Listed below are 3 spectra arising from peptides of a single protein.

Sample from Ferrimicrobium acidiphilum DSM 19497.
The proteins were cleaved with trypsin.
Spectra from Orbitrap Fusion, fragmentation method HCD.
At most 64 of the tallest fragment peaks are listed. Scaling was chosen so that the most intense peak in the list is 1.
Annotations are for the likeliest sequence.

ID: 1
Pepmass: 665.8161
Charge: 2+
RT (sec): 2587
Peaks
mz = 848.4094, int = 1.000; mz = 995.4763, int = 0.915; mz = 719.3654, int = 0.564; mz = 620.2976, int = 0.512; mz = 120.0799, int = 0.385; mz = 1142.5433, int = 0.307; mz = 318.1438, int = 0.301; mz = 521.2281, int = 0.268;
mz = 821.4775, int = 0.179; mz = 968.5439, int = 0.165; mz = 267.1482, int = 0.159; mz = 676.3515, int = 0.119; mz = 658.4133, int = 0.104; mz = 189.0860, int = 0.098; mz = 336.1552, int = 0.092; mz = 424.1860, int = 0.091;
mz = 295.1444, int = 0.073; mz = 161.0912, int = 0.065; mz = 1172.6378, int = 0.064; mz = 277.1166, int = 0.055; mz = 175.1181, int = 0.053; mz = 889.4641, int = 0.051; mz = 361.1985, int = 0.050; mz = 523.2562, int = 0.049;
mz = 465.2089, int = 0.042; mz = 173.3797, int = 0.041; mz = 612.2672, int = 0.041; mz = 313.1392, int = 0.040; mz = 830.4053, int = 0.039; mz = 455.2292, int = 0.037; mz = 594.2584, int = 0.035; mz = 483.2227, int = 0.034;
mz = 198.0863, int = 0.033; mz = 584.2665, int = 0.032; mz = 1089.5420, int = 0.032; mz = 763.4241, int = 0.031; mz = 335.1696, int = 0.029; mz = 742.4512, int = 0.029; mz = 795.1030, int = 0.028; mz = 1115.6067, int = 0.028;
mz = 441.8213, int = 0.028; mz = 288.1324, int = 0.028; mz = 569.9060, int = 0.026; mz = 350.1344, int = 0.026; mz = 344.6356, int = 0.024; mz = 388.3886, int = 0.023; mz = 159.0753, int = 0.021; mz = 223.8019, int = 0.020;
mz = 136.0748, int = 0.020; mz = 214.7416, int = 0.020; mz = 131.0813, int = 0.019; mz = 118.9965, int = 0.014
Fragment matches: 175.1181 (y1 +R), 361.1985 (y2 +W), 521.2281 (y3 +C(cam)), 620.2976 (y4 +V), 719.3654 (y5 +V), 848.4094 (y6 +E), 995.4763 (y7 +F), 1142.5433 (y8 +F), 189.0860 (b2 +TS), 336.1552 (b3 +F), 483.2227 (b4 +F), 612.2672 (b5 +E), 830.4053 (y6-H2O), 318.1438 (b3-H2O), 465.2089 (b4-H2O), 594.2584 (b5-H2O), 161.0912 (a2), 455.2292 (a4), 267.1482 (internal FF-CO), 277.1166 (internal FE), 295.1444 (internal FF), 424.1860 (internal FFE), 523.2562 (internal FFEV), 120.0799 (imm(F))
Candidate: TSFFEVVC(cam)WR [0.99]

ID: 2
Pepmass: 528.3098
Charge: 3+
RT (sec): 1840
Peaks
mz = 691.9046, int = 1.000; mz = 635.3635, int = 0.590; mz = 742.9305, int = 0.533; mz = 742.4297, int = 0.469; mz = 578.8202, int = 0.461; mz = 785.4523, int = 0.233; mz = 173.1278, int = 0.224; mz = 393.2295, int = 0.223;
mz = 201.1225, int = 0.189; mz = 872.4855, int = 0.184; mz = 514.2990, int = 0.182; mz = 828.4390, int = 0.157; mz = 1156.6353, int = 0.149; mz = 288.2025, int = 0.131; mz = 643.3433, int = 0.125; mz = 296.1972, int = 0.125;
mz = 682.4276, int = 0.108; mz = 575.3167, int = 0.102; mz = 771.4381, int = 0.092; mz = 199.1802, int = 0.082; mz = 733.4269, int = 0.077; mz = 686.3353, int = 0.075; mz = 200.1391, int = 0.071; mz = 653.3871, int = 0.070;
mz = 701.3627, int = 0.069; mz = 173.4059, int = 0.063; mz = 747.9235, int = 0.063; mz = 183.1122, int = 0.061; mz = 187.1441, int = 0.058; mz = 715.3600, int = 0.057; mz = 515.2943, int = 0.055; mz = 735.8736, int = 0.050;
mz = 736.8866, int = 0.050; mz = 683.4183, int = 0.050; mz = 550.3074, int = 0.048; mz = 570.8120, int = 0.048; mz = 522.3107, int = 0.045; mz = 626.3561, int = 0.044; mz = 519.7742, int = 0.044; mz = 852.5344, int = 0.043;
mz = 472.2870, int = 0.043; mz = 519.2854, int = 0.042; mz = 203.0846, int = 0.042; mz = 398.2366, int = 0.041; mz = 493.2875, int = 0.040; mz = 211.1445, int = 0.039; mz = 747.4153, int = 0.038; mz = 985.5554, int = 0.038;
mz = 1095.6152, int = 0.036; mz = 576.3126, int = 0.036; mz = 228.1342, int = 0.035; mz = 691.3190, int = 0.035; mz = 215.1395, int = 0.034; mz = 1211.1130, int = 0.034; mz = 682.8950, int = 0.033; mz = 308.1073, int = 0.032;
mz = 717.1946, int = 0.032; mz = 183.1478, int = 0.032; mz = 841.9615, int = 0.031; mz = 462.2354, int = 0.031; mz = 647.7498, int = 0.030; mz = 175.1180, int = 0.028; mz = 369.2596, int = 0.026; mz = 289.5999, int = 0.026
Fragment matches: 175.1180 (y1 +R), 288.2025 (y2 +L), 514.2990 (y4 +PE), 643.3433 (y5 +E), 771.4381 (y6 +K), 872.4855 (y7 +T), 493.2875 (y8 2+ +L), 550.3074 (y9 2+ +N), 1156.6353 (y10 +G), 578.8202 (y10 2+), 635.3635 (y11 2+ +I), 691.9046 (y12 2+ +L), 742.4297 (y13 2+ +T), 201.1225 (b2 +VT), 626.3561 (y11-H2O 2+), 682.8950 (y12-H2O 2+), 733.4269 (y13-H2O 2+), 183.1122 (b2-H2O), 296.1972 (b3-H2O), 173.1278 (a2), 522.3107 (prec-H2O 3+), 187.1441 (internal TL-CO), 200.1391 (internal NL-CO), 215.1395 (internal TL), 228.1342 (internal NL), 742.9305 (y13 2+ iso1)
Candidate: VTLIGNLTKEPELR [0.99]

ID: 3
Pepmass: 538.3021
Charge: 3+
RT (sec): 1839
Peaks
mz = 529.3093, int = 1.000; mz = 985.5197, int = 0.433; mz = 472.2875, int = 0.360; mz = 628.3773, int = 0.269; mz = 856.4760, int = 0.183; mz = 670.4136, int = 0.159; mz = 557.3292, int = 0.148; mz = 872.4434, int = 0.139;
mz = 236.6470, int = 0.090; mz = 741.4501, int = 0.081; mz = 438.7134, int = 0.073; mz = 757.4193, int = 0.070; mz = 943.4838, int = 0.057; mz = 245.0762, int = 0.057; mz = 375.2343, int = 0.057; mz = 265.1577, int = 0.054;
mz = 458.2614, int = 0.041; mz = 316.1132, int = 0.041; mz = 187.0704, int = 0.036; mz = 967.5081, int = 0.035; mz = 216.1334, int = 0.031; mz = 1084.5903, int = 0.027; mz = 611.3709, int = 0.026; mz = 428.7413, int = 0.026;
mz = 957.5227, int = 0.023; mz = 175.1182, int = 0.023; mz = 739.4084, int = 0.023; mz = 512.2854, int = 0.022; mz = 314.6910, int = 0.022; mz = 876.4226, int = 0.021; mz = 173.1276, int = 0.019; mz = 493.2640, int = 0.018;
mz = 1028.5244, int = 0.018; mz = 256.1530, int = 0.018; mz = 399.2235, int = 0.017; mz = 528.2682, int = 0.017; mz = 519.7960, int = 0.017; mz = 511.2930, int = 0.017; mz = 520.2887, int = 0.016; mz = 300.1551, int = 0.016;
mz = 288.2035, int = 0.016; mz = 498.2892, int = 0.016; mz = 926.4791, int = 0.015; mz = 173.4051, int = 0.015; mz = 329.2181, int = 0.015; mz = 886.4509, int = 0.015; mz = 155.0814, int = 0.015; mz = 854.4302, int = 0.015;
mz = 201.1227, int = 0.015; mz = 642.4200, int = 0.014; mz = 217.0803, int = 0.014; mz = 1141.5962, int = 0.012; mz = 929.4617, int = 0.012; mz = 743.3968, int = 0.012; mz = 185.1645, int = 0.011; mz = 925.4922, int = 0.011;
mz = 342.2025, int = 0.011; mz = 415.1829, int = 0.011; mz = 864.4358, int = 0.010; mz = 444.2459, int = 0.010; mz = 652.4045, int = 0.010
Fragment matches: 175.1182 (y1 +R), 288.2035 (y2 +L), 375.2343 (y3 +S), 472.2875 (y4 +P), 236.6470 (y4 2+), 529.3093 (y5 +G), 265.1577 (y5 2+), 628.3773 (y6 +V), 314.6910 (y6 2+), 757.4193 (y7 +E), 872.4434 (y8 +D), 943.4838 (y9 +A), 216.1334 (b2 +SK), 329.2181 (b3 +I), 458.2614 (b4 +Q(deam)), 557.3292 (b5 +V), 670.4136 (b6 +I), 741.4501 (b7 +A), 856.4760 (b8 +D), 428.7413 (b8 2+), 985.5197 (b9 +E), 493.2640 (b9 2+), 1084.5903 (b10 +V), 511.2930 (y5-H2O), 512.2854 (y5-NH3), 256.1530 (y5-H2O 2+), 739.4084 (y7-H2O), 854.4302 (y8-H2O), 652.4045 (b6-H2O), 967.5081 (b9-H2O), 642.4200 (a6), 957.5227 (a9), 155.0814 (internal GP), 173.1276 (internal SL-CO), 187.0704 (internal AD), 201.1227 (internal SL), 217.0803 (internal DE-CO), 245.0762 (internal DE), 300.1551 (internal IAD), 316.1132 (internal ADE), 342.2025 (internal IQ(deam)V), 399.2235 (internal VIAD), 415.1829 (internal ADEV)
Candidate: SKIQ(deam)VIADEVGPSLR [0.99]

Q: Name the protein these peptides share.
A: Single-stranded DNA-binding protein (ssb, A0A0D8FW67).

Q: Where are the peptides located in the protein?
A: VTLIGNLTKEPELR (7-20), TSFFEVVCWR (51-60), SKIQVIADEVGPSLR (96-110).

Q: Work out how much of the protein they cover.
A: 39 of 156 residues, which is 25%.